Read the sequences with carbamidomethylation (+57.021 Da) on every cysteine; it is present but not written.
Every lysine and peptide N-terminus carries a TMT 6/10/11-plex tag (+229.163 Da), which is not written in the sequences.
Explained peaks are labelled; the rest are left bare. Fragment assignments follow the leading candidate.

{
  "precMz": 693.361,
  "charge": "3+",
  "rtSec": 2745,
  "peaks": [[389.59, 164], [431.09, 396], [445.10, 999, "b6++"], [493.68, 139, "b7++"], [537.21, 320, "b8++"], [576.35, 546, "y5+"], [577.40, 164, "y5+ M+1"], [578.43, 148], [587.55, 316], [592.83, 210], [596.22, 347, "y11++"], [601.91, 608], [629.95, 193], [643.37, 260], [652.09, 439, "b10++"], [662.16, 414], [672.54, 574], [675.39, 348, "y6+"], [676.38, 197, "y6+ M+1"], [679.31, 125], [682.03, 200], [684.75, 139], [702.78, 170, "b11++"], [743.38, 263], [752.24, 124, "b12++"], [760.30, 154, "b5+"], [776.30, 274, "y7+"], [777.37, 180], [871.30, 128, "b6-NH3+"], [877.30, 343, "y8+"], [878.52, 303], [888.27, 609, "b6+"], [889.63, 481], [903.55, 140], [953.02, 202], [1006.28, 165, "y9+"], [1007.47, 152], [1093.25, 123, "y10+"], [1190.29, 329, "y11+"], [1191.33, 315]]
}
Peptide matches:
#1 RMTAAQPSETTVGNMVR | confident, 99%
Mods: only the fixed ones | Molecular formula: C82[13C]4H149N26[15N]O28S2 | Monoisotopic mass: 2077.0611 Da | Share of listed intensity explained: 51% | Bonds covered: 8 of 16 | Protein match: Translation initiation factor eIF2B subunit beta (EIF2B2, P49770) | Protein's organism: Homo sapiens | Order not shown by the fragments: R1-A5, G13-R17

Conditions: The origin of the sample is Homo sapiens. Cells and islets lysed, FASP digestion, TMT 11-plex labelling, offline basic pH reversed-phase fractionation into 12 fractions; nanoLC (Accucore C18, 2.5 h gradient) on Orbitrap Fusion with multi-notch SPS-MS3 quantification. Sample details: run type: fraction series; material: hiPSC-derived pancreatic endocrine cells and adult pancreatic islets (mixed in TMT pool); extract: basic pH reversed-phase peptide fraction. Proteins were cut into peptides with trypsin. Mass spectrometer Orbitrap Fusion, fragmentation CID. MS2 resolution: low (0.5 m/z tolerance).